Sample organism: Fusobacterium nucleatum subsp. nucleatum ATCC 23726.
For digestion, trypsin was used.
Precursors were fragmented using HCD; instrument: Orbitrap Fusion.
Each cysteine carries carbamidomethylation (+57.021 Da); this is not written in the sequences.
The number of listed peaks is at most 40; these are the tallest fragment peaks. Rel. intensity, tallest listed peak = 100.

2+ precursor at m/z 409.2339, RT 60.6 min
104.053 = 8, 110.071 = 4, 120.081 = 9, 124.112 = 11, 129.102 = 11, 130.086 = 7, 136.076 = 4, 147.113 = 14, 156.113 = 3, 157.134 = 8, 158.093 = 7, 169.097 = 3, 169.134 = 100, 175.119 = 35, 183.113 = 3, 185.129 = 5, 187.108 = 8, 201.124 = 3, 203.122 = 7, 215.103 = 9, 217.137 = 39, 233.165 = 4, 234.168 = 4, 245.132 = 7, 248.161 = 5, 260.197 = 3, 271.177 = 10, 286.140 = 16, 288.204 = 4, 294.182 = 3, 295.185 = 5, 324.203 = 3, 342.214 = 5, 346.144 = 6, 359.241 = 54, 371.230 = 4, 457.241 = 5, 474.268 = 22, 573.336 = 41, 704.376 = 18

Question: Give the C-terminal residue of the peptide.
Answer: Arginine, i.e. R.

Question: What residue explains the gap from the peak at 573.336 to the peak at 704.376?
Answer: Measured gap 131.040 versus residue mass 131.040: a match to methionine (M).

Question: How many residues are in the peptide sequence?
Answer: Length: 7 residues.

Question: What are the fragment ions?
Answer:
* 104.053 = M immonium
* 157.134 = int(AI-CO)
* 158.093 = y1-NH3
* 175.119 = y1
* 185.129 = int(AI)
* 187.108 = int(VD-CO)
* 215.103 = int(VD)
* 217.137 = a2
* 245.132 = b2
* 271.177 = y2-NH3
* 286.140 = int(VDA)
* 288.204 = y2
* 342.214 = y3-NH3
* 346.144 = int(MVD)
* 359.241 = y3
* 457.241 = y4-NH3
* 474.268 = y4
* 573.336 = y5
* 704.376 = y6

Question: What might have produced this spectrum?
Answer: LMVDAIR
Match probability: 99%

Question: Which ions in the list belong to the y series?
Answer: y1, y2, y3, y4, y5 and y6.

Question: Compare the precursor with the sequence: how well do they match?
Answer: The error is +0.6 ppm relative to the theoretical m/z of 409.2337.